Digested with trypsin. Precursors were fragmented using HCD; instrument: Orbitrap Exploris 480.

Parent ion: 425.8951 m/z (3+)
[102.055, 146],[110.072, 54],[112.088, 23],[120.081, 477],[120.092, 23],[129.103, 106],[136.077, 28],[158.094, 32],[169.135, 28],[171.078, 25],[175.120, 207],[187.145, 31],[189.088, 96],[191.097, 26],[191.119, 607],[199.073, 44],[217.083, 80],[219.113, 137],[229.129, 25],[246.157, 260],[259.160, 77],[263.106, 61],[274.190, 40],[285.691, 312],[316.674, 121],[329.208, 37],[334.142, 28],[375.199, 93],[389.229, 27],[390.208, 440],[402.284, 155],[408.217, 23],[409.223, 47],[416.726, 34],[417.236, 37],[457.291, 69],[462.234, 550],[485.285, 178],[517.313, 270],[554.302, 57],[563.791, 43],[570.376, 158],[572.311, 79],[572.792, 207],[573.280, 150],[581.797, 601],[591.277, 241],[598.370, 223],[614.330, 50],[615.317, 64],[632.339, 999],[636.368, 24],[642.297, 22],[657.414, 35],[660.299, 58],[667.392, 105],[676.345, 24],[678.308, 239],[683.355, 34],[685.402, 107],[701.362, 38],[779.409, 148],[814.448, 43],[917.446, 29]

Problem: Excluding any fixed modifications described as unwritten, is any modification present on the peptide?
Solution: No, nothing to report.

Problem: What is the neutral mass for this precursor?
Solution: Take the m/z, subtract 1.00728, multiply what remains by 3, and you get 1274.663 Da.

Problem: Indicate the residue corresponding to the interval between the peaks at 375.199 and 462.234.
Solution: The residue mass of serine (S) is 87.032, which matches the gap of 87.035.

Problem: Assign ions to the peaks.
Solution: {"102.055": "E immonium", "112.088": "R-NH3 immonium", "158.094": "y1-NH3", "175.120": "y1", "229.129": "y2-NH3", "246.157": "y2", "375.199": "y3", "457.291": "a5", "462.234": "y4", "485.285": "b5", "570.376": "a6", "572.792": "y11-H2O²⁺", "573.280": "y11-NH3²⁺", "581.797": "y11²⁺", "591.277": "y5", "598.370": "b6", "660.299": "y6-H2O", "667.392": "b7-H2O", "678.308": "y6", "685.402": "b7", "814.448": "b8"}

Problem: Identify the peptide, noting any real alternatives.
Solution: IGRTGLSESEAR
Confidence in the match: near certain

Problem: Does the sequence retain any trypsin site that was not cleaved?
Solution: Missed cleavage count: 1; located after R3.

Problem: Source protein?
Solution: NADPH-dependent 2,4-dienoyl-CoA reductase, sulfur reductase (SAMN02745219_03268, A0A1M6LXL7, Desulfofundulus thermosubterraneus), residues 349 to 360.

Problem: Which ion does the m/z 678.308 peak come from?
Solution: m/z 678.308, ion y6, the last 6 residues (SESEAR), charge 1+.